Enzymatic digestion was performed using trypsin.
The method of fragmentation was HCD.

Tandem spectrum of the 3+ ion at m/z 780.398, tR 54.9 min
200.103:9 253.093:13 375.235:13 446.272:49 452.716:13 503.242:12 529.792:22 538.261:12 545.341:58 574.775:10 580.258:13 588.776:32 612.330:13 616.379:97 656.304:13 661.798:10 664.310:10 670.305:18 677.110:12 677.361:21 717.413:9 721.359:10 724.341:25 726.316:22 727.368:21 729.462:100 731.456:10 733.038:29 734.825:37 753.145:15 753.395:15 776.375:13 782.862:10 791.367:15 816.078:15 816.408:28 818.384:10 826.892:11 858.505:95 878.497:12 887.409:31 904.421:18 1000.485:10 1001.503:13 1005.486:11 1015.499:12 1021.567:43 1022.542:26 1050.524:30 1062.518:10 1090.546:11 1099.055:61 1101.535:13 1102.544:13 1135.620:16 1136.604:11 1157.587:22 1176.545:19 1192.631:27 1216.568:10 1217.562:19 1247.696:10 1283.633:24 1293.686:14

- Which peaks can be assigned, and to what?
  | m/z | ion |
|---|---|
| 375.235 | y3 +LSR |
| 446.272 | y4 +A |
| 545.341 | y5 +V |
| 616.379 | y6 +A |
| 729.462 | y7 +L |
| 858.505 | y8 +E |
| 1021.567 | y9 +Y |
| 1135.620 | y10 +N |
| 1192.631 | y11 +G |
| 1293.686 | y12 +T |
| 1050.524 | y19++ |
| 1099.055 | y20++ +P |
| 733.038 | y20+++ |
| 1090.546 | y20-NH3++ |

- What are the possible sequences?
  AAPGSQRYSQTGNYELAVALSR
Estimated confidence: confident